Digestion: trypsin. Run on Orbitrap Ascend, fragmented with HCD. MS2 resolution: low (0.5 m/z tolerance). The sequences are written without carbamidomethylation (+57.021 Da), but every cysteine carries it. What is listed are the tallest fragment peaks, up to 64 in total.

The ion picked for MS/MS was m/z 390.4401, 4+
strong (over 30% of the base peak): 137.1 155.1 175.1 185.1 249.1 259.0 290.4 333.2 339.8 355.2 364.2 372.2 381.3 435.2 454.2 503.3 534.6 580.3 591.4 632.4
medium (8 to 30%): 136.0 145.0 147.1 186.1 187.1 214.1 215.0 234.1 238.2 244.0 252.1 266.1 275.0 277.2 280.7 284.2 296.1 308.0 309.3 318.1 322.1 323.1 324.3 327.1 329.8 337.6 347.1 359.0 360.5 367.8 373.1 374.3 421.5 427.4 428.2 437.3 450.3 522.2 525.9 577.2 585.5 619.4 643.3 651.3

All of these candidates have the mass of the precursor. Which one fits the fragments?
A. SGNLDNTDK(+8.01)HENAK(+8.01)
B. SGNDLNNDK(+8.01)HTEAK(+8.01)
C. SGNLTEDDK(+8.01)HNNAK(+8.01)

The answer is C.

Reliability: 99%
Labelled peaks:
ion	m/z
y(1)-H2O	137.1
b(2)	145.0
y(1)	155.1
b(3)	259.0
b(7)(2+)	359.0
b(4)	372.2
y(4)	454.2
y(5)	591.4